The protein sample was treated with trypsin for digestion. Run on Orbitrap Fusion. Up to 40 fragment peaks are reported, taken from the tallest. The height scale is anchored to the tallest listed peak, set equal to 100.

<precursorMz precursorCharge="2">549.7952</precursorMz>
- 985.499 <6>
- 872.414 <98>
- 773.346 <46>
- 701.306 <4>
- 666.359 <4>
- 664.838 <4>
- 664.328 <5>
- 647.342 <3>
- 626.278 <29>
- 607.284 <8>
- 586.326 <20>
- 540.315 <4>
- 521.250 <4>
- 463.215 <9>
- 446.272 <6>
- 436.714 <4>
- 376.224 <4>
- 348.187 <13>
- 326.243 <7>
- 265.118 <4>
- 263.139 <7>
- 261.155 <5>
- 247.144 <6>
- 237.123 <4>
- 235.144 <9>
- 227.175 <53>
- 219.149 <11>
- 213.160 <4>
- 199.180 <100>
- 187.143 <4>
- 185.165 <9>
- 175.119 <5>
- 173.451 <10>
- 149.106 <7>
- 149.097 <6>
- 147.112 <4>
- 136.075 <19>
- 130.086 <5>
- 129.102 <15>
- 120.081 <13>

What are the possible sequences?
{"LIVFYDSNK": "99%"}

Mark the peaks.
  120.081 immonium F
  129.102 y1-H2O
  130.086 y1-NH3
  136.075 immonium Y
  147.112 y1
  185.165 internal IV-CO
  199.180 a2
  213.160 internal IV
  219.149 internal VF-CO
  227.175 b2
  247.144 internal VF
  261.155 y2
  326.243 b3
  348.187 y3
  436.714 y7²⁺
  463.215 y4
  626.278 y5
  773.346 y6
  872.414 y7
  985.499 y8

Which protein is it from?
Transketolase (tkt, A0ABV1DCG3, Enterocloster hominis), residues 179 to 187.

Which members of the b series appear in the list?
b2 and b3.

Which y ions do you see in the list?
y1, y2, y3, y4, y5, y6, y7 and y8.

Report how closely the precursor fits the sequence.
Theoretical m/z 549.7951; mass error +0.1 ppm.